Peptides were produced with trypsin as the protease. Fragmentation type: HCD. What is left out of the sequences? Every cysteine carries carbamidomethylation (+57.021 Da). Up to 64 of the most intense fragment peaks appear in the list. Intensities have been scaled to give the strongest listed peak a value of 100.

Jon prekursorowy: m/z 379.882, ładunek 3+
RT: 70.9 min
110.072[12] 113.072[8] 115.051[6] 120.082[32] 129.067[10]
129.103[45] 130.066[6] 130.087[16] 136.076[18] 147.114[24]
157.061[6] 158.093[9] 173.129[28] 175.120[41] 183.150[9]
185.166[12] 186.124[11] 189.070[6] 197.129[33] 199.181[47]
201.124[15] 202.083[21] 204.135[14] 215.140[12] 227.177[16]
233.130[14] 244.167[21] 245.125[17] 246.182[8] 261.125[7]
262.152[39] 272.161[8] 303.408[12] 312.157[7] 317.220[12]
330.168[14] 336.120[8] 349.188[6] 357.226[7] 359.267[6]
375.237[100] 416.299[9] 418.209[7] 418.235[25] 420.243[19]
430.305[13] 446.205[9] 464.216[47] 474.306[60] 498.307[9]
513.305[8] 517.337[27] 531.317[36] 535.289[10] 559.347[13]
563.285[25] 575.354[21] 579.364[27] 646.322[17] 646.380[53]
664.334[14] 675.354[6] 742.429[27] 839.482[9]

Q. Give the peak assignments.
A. y1 175.120, y2 262.152, y3 375.237, y4 474.306, y5 575.354, b2 186.124, b3 349.188, b4 464.216, b5 563.285, b6 664.334, y1-NH3 158.093, y2-NH3 245.125, y3-H2O 357.226, b4-H2O 446.205, b6-H2O 646.322, a5 535.289, int. GYD 336.120, imm. Y 136.076

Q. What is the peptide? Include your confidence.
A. KGYDVTVISR (prob. 99%)

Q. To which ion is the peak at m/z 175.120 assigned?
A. The ion y1 accounts for m/z 175.120: the last residue (R), charge 1+.

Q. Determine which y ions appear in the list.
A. y1, y2, y3, y4 and y5.

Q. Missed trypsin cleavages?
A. n = 1; after K1.